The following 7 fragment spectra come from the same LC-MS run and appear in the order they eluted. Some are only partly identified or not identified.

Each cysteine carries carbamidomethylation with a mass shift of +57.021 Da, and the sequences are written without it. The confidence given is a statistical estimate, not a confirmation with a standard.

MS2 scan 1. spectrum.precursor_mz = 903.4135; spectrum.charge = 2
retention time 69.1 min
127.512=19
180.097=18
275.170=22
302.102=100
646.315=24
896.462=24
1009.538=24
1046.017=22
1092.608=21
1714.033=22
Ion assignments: y2 at 275.170, y5 at 646.315, y7 at 896.462, y8 at 1009.538
ID: DDM[Oxidation]DGFVLHLQNEQK as its M+1 isotope
Certainty: 90%

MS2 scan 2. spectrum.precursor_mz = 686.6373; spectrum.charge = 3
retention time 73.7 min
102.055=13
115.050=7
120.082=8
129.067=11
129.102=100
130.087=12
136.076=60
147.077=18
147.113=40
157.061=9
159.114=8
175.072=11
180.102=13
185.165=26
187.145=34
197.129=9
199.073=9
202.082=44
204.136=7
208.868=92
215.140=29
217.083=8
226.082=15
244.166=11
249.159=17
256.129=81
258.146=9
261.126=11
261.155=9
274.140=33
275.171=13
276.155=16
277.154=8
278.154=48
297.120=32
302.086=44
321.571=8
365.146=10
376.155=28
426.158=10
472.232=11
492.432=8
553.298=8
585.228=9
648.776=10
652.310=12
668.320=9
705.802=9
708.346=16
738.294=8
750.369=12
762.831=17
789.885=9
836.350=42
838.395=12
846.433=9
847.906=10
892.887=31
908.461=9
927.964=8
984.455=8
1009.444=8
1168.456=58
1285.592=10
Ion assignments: y1 at 147.113, y2 at 278.154, y6 at 738.294, y9 at 1168.456, y10^2+ at 648.776, y12^2+ at 762.831, y13^2+ at 836.350, y14^2+ at 892.887, b2 at 175.072, b3 at 274.140, y1-H2O at 129.102, y1-NH3 at 130.087, y2-NH3 at 261.126, y3-NH3 at 376.155, b2-H2O at 157.061, b3-H2O at 256.129, a2 at 147.077, imm. E at 102.055
ID: SSVLM[Oxidation]DIKPW[Dioxidation]DDETDMK
Certainty: 85%
Alternatives: other (confidence 15%)

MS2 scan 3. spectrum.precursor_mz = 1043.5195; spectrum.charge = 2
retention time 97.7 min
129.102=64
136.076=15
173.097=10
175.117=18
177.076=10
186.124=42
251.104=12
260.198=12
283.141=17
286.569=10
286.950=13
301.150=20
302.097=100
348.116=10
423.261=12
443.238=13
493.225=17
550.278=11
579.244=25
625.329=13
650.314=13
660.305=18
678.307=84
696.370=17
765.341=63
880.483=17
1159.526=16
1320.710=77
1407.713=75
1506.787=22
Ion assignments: y2 at 260.198, y3 at 423.261, y5 at 625.329, y6 at 696.370, y8 at 880.483, y12 at 1320.710, y13 at 1407.713, y14 at 1506.787, b5 at 579.244, b6 at 678.307, b7 at 765.341, y1-H2O at 129.102, b6-H2O at 660.305, a2 at 251.104, a6 at 650.314, internal-GK at 186.124, internal-DGK at 301.150, imm. Y at 136.076
ID: DYDGKVSPDEVALAAMYLK as its M+1 isotope
Certainty: 90%

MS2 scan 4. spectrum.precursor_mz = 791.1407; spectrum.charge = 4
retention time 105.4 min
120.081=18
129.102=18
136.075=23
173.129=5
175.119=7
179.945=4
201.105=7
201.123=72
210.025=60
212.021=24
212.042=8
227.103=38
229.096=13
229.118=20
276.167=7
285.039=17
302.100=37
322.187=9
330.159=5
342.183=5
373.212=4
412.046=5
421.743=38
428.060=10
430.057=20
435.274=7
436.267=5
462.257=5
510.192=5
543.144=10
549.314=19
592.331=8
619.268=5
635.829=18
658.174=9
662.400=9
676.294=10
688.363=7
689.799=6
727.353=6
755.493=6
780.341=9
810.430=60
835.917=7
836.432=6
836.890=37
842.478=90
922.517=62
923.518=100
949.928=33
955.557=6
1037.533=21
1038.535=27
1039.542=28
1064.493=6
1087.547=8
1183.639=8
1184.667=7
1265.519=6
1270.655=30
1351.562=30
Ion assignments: y7 at 810.430, y8 at 923.518, y8^2+ at 462.257, y11 at 1270.655, y11^2+ at 635.829, y15^2+ at 835.917, b5 at 510.192, b12 at 1265.519, b13^2+ at 689.799, y1-H2O at 129.102, y2-NH3 at 201.123, imm. Y at 136.075
ID: GHEN[Deamidated]ATAENGPWIITLDAPSYLPVMQHAK
Certainty: 45%
Alternatives: GHENATAEN[Deamidated]GPWIITLDAPSYLPVMQHAK (confidence 40%); other (confidence 15%)
The fragments leave the site open.

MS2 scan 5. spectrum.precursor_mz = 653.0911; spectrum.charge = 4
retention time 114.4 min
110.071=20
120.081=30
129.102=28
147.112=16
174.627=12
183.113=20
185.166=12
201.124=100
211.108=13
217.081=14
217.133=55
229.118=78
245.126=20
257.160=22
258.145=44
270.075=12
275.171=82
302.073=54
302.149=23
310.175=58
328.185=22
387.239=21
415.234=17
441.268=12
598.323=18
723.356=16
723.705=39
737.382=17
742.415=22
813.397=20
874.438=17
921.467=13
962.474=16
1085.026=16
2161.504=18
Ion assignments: y1 at 147.112, y2 at 275.171, y6 at 737.382, y7 at 874.438, y14^2+ at 813.397, y17^2+ at 962.474, y19^3+ at 723.356, b2 at 229.118, b3 at 328.185, b4 at 441.268, b7 at 742.415, y1-H2O at 129.102, y2-H2O at 257.160, y2-NH3 at 258.145, b2-H2O at 211.108, b3-H2O at 310.175, a2 at 201.124, internal-SE at 217.081, internal-PF-CO at 217.133, internal-PF at 245.126, internal-PFG at 302.149, internal-LPFG at 415.234, imm. H at 110.071, imm. F at 120.081
ID: EVVLPFGLQSEVDAHLHSFLDQK as its M+1 isotope
Certainty: 99%

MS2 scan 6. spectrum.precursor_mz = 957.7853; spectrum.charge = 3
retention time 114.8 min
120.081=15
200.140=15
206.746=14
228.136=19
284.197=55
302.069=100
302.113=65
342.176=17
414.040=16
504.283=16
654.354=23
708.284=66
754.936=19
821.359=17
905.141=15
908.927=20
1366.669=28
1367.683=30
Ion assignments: y6 at 708.284, b2 at 228.136, b3 at 342.176, b6 at 654.354, a2 at 200.140, imm. F at 120.081
ID: NINVNVVCPGFIASDM[Oxidation]TAELGEDMEK as its M+2 isotope
Certainty: 55%
Alternatives: other (confidence 45%)

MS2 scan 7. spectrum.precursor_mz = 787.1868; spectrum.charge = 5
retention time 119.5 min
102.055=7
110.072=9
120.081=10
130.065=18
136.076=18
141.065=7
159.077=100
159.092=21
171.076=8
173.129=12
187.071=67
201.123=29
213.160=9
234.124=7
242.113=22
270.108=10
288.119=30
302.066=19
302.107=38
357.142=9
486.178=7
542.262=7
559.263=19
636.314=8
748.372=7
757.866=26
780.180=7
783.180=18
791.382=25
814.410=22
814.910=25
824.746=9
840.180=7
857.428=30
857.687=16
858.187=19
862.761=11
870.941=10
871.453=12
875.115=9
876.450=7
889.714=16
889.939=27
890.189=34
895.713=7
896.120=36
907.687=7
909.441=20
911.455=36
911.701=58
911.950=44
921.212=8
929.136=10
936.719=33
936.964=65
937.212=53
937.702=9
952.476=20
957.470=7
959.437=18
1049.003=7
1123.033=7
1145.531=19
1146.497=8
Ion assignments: y7 at 909.441, y11^2+ at 636.314, y14^2+ at 757.866, y15^2+ at 814.410, y16^2+ at 870.941, y17^2+ at 952.476, y20^3+ at 748.372, y21^3+ at 791.382, y24^3+ at 896.120, y25^3+ at 929.136, b2 at 187.071, b3 at 288.119, b9 at 959.437, b10 at 1145.531, b3-H2O at 270.108, b4-H2O at 357.142, b5-H2O at 486.178, a2 at 159.077, parent-H2O^5+ at 783.180, imm. E at 102.055, imm. H at 110.072, imm. Y at 136.076, imm. W at 159.092, y15^2+ isotope at 814.910
ID: DATSEAIRDWVTNVETTHYILGSVAGPHPYPM[Oxidation]MVR as its M+2 isotope
Certainty: 45%
Alternatives: DATSEAIRDWVTNVETTHYILGSVAGPHPYPMM[Oxidation]VR as its M+2 isotope (confidence 40%); other (confidence 15%)
The fragments leave the site open.

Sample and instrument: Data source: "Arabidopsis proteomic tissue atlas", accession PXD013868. The analysed material came from Arabidopsis thaliana. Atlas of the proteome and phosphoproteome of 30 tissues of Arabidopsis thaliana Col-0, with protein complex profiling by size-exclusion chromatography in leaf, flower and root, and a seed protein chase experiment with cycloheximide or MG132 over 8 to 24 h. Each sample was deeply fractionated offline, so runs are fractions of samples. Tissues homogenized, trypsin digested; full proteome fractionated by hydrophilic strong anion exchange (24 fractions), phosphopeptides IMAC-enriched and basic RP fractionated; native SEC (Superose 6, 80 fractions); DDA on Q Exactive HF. Conditions of this sample: strain: Columbia-0; genotype: wild type. The digestion used trypsin. Instrument = Q Exactive HF; fragmentation = HCD.